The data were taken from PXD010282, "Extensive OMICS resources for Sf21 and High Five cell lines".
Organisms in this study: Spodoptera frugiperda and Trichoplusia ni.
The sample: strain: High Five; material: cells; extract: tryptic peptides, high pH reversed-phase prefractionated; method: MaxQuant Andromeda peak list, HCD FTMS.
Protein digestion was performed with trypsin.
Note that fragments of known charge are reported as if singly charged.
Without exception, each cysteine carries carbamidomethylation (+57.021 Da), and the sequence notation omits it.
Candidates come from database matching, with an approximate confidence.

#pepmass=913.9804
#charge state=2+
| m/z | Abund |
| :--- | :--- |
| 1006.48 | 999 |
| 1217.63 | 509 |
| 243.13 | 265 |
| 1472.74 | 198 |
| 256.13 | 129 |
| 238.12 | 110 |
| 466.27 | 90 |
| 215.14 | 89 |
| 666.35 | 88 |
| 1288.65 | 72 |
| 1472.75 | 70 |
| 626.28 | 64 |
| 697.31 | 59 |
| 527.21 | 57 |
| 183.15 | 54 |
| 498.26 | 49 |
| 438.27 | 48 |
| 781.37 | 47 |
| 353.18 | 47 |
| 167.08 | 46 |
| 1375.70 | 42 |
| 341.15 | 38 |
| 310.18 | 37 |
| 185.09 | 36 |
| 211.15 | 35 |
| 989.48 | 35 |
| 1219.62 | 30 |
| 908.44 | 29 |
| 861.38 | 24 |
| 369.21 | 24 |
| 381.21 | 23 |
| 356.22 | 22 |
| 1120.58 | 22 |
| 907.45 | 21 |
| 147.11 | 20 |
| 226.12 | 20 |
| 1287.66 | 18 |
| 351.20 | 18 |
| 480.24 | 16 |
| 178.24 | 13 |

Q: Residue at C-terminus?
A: Residue: lysine (K).

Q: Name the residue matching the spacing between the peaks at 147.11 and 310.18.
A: The step is 163.07; tyrosine (Y) has residue mass 163.06 and matches it.

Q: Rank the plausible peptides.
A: LEIPSAPIPQDGEVAYK - secure

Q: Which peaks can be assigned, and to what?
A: y9 at 1006.48; b2 at 243.13; internal PSA at 256.13; internal PSA-H2O at 238.12; internal PSAPI at 466.27; a2 at 215.14; y6 at 666.35; internal PQDGEV at 626.28; internal PQDGE at 527.21; internal IP-CO at 183.15; y7 at 781.37; internal PSAP at 353.18; internal PS-H2O at 167.08; internal PQD at 341.15; y2 at 310.18; internal PS at 185.09; internal IP at 211.15; internal IPSA at 369.21; y3 at 381.21; b3 at 356.22; y1 at 147.11; internal PQ at 226.12; y12 at 1287.66

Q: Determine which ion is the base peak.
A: The peak at m/z 1006.48 belongs to y9, i.e. the last 9 residues (PQDGEVAYK), charge 1+.

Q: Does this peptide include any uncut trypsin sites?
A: Missed sites: 0.

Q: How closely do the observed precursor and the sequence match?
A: The calculated m/z equals 913.9804; accordingly, the error equals 0.0 ppm.